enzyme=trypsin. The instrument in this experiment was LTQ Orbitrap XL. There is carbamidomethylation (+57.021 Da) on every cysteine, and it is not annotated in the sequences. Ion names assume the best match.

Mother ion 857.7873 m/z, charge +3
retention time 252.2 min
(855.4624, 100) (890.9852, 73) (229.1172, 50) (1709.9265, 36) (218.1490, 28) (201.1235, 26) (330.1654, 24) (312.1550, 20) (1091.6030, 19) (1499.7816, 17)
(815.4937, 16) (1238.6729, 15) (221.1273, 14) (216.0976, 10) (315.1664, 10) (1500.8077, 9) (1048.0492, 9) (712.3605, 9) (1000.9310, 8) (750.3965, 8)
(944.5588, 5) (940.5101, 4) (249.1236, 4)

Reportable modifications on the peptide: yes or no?
No reportable modification.

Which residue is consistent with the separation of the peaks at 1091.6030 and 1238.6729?
A difference of 147.0699 is observed; it matches phenylalanine (F), residue mass 147.0684.

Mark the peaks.
855.4624 -> y(16) 2+; 890.9852 -> y(17) 2+; 229.1172 -> b(2); 1709.9265 -> y(16); 218.1490 -> y(2); 201.1235 -> a(2); 330.1654 -> b(3); 312.1550 -> b(3)-H2O; 1091.6030 -> y(10); 1499.7816 -> y(14); 815.4937 -> y(8); 1238.6729 -> y(11); 221.1273 -> TF-CO internal; 216.0976 -> SQ internal; 315.1664 -> y(3)-H2O; 1048.0492 -> y(20) 2+; 750.3965 -> y(14) 2+; 940.5101 -> y(18) 2+; 249.1236 -> TF internal

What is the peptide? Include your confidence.
VETFSQVAPLGGFFFEGALKLDAK (99%)

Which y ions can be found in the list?
y2, y8, y10, y11, y14, y16, y17, y18 and y20.

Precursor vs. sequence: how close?
The theoretical m/z is 857.7880, which gives an error of -0.8 ppm.

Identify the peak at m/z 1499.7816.
The peak at m/z 1499.7816 is the ion y(14), which here means the last 14 residues (GGFFFEGALKLDAK), charge 1+.

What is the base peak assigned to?
It is y(16) 2+ at m/z 855.4624: the last 16 residues (PLGGFFFEGALKLDAK), charge 2+.